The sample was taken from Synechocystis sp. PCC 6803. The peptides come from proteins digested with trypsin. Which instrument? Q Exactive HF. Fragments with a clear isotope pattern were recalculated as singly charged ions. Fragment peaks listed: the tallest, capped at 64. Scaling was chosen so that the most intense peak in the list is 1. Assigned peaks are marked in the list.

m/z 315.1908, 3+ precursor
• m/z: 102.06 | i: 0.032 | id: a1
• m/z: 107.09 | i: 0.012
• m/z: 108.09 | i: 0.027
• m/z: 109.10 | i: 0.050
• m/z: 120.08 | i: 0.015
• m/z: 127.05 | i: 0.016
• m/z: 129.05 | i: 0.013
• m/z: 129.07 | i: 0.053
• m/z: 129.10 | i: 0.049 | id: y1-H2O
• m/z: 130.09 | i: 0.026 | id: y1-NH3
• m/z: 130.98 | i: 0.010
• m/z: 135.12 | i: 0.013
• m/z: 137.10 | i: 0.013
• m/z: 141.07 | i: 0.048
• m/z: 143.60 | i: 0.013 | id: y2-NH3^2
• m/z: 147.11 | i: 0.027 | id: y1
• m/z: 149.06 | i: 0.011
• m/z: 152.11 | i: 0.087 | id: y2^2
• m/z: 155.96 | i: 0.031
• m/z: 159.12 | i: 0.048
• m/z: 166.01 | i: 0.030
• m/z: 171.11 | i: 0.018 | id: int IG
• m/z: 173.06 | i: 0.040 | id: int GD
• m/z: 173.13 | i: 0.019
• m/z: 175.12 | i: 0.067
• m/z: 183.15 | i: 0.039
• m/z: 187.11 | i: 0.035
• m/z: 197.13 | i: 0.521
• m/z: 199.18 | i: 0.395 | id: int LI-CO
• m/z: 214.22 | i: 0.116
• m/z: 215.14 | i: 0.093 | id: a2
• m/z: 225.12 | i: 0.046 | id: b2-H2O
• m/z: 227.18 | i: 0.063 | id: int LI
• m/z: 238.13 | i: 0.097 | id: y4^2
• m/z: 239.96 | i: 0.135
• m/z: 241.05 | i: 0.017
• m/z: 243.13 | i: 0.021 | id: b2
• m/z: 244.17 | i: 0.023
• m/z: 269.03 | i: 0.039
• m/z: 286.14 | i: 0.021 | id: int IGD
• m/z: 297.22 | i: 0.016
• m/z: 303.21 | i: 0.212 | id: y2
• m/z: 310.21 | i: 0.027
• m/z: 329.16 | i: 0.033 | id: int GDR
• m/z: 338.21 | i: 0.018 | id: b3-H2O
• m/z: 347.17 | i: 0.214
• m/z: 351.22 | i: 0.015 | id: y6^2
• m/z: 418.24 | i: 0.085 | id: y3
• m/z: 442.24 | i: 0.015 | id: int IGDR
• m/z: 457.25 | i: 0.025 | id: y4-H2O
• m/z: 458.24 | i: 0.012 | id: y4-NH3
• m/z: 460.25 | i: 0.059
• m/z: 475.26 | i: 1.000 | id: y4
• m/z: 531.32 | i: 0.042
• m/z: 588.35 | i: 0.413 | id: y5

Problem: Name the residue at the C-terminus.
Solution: Residue: lysine (K).

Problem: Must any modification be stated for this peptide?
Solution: No, there is none to report.

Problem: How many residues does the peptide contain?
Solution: 8 residues in total.

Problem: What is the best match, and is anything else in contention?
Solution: {"ELIIGDRK": 0.99}

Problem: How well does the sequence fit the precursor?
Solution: The theoretical m/z is 315.1906, which gives an error of +0.8 ppm.